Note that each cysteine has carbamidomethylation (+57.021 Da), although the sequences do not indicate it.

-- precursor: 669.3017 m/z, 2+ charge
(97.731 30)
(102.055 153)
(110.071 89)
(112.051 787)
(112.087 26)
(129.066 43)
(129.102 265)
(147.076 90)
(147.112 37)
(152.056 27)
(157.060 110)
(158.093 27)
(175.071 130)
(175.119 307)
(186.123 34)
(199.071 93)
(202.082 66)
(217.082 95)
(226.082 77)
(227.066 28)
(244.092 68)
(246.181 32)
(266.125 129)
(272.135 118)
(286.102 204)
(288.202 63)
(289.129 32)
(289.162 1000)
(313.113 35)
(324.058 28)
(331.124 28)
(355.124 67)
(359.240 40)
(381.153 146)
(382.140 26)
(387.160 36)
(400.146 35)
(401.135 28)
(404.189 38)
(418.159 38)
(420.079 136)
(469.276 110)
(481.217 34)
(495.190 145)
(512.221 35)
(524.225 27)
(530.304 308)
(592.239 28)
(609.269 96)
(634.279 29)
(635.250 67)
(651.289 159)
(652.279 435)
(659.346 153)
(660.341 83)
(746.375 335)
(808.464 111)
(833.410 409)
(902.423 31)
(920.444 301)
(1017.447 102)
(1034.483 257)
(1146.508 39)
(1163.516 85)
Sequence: SSENSSSEGNALR - 0.99
Modified residues: none; Theoretical neutral mass: 1336.5855 Da; Error: +2.5 ppm; Matched intensity: 41%; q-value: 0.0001; Protein's organism: Mus musculus; Observed mass: 1336.589 Da; Residues whose order the peaks leave open: G9-N10
Peak labels:
(97.731 30) [?]
(102.055 153) [immonium E]
(110.071 89) [?]
(112.051 787) [?]
(112.087 26) [immonium R-NH3]
(129.066 43) [?]
(129.102 265) [?]
(147.076 90) [a2]
(147.112 37) [?]
(152.056 27) [?]
(157.060 110) [b2-H2O]
(158.093 27) [y1-NH3]
(175.071 130) [b2]
(175.119 307) [y1]
(186.123 34) [?]
(199.071 93) [?]
(202.082 66) [?]
(217.082 95) [?]
(226.082 77) [?]
(227.066 28) [?]
(244.092 68) [?]
(246.181 32) [?]
(266.125 129) [?]
(272.135 118) [?]
(286.102 204) [b3-H2O]
(288.202 63) [y2]
(289.129 32) [?]
(289.162 1000) [?]
(313.113 35) [int SEN-H2O]
(324.058 28) [?]
(331.124 28) [int SEN]
(355.124 67) [?]
(359.240 40) [y3]
(381.153 146) [?]
(382.140 26) [?]
(387.160 36) [?]
(400.146 35) [b4-H2O]
(401.135 28) [b4-NH3]
(404.189 38) [?]
(418.159 38) [b4]
(420.079 136) [?]
(469.276 110) [?]
(481.217 34) [?]
(495.190 145) [?]
(512.221 35) [?]
(524.225 27) [?]
(530.304 308) [y5]
(592.239 28) [?]
(609.269 96) [?]
(634.279 29) [?]
(635.250 67) [?]
(651.289 159) [?]
(652.279 435) [?]
(659.346 153) [y6]
(660.341 83) [?]
(746.375 335) [y7]
(808.464 111) [?]
(833.410 409) [y8]
(902.423 31) [y9-H2O]
(920.444 301) [y9]
(1017.447 102) [y10-NH3]
(1034.483 257) [y10]
(1146.508 39) [y11-NH3]
(1163.516 85) [y11]

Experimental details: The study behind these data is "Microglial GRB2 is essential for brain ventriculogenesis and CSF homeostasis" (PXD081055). The origin of the sample is Mus musculus. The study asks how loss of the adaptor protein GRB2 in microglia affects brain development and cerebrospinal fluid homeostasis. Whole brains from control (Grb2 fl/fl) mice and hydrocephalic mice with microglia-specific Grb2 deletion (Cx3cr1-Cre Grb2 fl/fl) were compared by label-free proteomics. Sample details: material: whole brain; genotype: wild type (Grb2 fl/fl control). Digestion: trypsin. Which instrument and fragmentation? Q Exactive Plus and HCD.